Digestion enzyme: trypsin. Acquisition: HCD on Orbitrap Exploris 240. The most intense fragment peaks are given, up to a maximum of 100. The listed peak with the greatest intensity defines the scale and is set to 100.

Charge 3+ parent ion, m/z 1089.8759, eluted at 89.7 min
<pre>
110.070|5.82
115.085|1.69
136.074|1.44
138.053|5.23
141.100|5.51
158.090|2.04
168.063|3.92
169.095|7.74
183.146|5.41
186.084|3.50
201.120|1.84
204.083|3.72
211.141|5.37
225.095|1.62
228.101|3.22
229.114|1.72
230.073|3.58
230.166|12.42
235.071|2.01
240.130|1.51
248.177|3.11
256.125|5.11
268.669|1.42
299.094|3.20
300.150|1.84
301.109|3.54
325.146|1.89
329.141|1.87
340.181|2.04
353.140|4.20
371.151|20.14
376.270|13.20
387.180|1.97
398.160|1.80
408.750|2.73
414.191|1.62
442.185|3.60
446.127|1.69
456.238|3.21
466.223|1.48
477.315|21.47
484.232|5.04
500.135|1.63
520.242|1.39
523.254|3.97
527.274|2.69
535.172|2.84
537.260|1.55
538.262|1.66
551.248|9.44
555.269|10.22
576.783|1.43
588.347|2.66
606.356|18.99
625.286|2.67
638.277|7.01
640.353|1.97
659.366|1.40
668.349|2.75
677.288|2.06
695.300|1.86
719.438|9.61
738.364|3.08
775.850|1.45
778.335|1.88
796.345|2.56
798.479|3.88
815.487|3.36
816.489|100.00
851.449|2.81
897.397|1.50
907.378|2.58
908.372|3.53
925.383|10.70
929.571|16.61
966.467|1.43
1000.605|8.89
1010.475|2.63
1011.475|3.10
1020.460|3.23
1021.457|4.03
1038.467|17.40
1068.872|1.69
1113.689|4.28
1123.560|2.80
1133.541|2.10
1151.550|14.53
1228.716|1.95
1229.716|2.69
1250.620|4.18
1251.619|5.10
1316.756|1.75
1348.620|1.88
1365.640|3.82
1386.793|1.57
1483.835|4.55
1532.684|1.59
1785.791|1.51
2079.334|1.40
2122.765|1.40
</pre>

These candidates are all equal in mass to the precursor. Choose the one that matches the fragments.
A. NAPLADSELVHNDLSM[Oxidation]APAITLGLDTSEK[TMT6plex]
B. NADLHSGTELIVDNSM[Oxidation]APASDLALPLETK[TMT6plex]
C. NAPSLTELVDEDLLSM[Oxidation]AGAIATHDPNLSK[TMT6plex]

(B)

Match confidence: very high, 99%
Identified fragments:
* 110.070 = imm(H)
* 141.100 = int AP-CO
* 158.090 = a(2)+
* 169.095 = int AP
* 183.146 = int LP-CO
* 186.084 = b(2)+
* 201.120 = int DL-CO
* 211.141 = int LP
* 225.095 = int HS
* 229.114 = int DL
* 230.073 = int DN
* 230.166 = intact tag
* 235.071 = int SM[Oxidation]
* 240.130 = int APA
* 256.125 = int PAS
* 300.150 = int ADL
* 301.109 = b(3)+
* 329.141 = int VDN
* 340.181 = int PLE
* 371.151 = int PASD
* 376.270 = y(1)+
* 387.180 = int ASDL
* 408.750 = y(5)++
* 414.191 = b(4)+
* 477.315 = y(2)+
* 484.232 = int PASDL
* 523.254 = a(5)+
* 551.248 = b(5)+
* 555.269 = int PASDLA
* 588.347 = y(3)-H2O+
* 606.356 = y(3)+
* 638.277 = b(6)+
* 677.288 = b(7)-H2O+
* 695.300 = b(7)+
* 719.438 = y(4)+
* 778.335 = b(8)-H2O+
* 796.345 = b(8)+
* 798.479 = y(5)-H2O+
* 816.489 = y(5)+
* 851.449 = y(14)++
* 897.397 = a(9)+
* 907.378 = b(9)-H2O+
* 925.383 = b(9)+
* 929.571 = y(6)+
* 1000.605 = y(7)+
* 1010.475 = a(10)+
* 1011.475 = a(10)+ M+1
* 1020.460 = b(20)++
* 1038.467 = b(10)+
* 1113.689 = y(8)+
* 1123.560 = a(11)+
* 1133.541 = b(11)-H2O+
* 1151.550 = b(11)+
* 1228.716 = y(9)+
* 1229.716 = y(9)+ M+1
* 1250.620 = b(12)+
* 1251.619 = b(12)+ M+1
* 1348.620 = b(13)-NH3+
* 1365.640 = b(13)+
* 1386.793 = y(11)+
* 1483.835 = y(12)+